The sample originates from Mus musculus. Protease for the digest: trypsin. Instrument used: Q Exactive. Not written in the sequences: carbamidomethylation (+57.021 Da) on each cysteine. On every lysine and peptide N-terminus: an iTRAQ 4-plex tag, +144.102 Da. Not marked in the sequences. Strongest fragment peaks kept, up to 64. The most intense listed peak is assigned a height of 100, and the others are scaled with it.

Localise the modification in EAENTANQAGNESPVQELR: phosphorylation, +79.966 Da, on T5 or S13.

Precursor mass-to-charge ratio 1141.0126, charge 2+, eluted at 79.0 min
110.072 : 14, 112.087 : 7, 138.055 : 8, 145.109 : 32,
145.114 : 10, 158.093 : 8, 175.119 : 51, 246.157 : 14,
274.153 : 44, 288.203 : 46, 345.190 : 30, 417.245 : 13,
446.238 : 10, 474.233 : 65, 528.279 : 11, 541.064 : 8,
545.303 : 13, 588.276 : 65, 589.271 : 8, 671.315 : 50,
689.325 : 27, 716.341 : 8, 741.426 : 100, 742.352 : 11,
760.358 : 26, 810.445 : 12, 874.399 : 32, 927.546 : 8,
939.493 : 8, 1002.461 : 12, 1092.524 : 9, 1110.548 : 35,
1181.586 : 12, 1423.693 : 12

The site turns out to be S13: EAENTANQAGNES[Phospho]PVQELR. Placement on S13 fits b5 at 689.325, b6 at 760.358 and b7 at 874.399; placement on T5 does not.

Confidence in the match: 0.99
Annotation: y1 = 175.119; y2 = 288.203; y3 = 417.245; y4 = 545.303; y6 = 741.426; b1 = 274.153; b2 = 345.190; b3 = 474.233; b4 = 588.276; b5 = 689.325; b6 = 760.358; b7 = 874.399; b8 = 1002.461; y1-NH3 = 158.093; y4-NH3 = 528.279; y7-H3PO4 = 810.445; y8-H3PO4 = 939.493; y10-H3PO4 = 1110.548; y11-H3PO4 = 1181.586; y13-H3PO4 = 1423.693; b5-H2O = 671.315; b6-H2O = 742.352; a1 = 246.157; a3 = 446.238; imm. R-NH3 = 112.087; intact tag = 145.109